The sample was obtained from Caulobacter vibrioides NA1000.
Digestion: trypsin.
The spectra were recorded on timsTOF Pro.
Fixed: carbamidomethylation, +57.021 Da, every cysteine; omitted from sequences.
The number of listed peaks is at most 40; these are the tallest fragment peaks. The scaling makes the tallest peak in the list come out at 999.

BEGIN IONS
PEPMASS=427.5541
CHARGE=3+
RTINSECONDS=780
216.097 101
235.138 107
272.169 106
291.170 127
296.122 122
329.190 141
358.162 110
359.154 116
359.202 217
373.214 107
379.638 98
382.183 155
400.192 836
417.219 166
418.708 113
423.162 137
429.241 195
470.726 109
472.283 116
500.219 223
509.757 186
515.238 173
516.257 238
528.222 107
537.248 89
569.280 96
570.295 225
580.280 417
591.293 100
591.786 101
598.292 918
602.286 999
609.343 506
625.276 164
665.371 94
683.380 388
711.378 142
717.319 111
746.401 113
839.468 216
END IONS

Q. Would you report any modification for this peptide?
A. Modifications to report: none.

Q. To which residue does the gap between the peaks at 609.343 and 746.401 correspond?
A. gap=137.058; residue=histidine (H); residue mass=137.059

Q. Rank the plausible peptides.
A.
1. VYANSHHVTPR 0.99

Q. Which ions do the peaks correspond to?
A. y2 (272.169) | y3 (373.214) | y4 (472.283) | y5 (609.343) | y6 (746.401) | y7²⁺ (417.219) | y9²⁺ (509.757) | y10²⁺ (591.293)

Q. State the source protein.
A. UvrABC system protein B (uvrB, A0A0H3CCA9), residues 285 to 295.

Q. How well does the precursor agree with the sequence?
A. The calculated m/z comes out at 427.5547, for an error of -1.3 ppm.

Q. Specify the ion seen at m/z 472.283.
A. m/z 472.283 is y4: the last 4 residues (VTPR), charge 1+.